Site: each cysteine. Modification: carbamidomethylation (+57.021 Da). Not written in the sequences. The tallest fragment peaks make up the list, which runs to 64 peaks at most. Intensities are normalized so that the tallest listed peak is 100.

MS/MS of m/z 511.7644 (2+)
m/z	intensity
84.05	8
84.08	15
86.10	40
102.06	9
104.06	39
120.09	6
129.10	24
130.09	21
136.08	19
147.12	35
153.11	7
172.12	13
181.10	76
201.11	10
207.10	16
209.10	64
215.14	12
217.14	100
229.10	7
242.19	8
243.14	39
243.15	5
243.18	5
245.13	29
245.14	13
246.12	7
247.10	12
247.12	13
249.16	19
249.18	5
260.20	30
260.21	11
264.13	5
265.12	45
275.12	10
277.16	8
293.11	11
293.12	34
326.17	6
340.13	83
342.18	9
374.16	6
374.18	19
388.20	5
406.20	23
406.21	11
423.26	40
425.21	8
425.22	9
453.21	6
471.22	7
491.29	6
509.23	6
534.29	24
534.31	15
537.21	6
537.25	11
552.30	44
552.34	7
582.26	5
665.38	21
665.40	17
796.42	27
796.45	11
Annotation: 147.12 y1 +K, 260.20 y2 +L, 423.26 y3 +Y, 552.30 y4 +E, 665.38 y5 +I, 796.42 y6 +M, 471.22 b4, 129.10 y1-H2O, 242.19 y2-H2O, 243.18 y2-NH3, 534.29 y4-H2O, 209.10 b2-H2O, 340.13 b3-H2O, 453.21 b4-H2O, 582.26 b5-H2O, 374.18 int MIE, 406.20 int IEY
Best match: EPMIEYLK (almost certain)
Elemental formula: C47H75N9O14S; Calculated monoisotopic mass: 1021.5154 Da; Explained intensity: 37%; Bonds covered: 6 of 7; Protein match: Aconitate hydratase B (acnB, P56418); Residues: 605-612; Protein's organism: Helicobacter pylori; Neutral mass: 1021.514 Da; Order not fixed by the main ion series: E1-P2

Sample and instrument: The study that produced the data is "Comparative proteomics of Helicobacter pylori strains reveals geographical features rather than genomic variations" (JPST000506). Sample conditions: organism: Helicobacter pylori. The digestion used trypsin.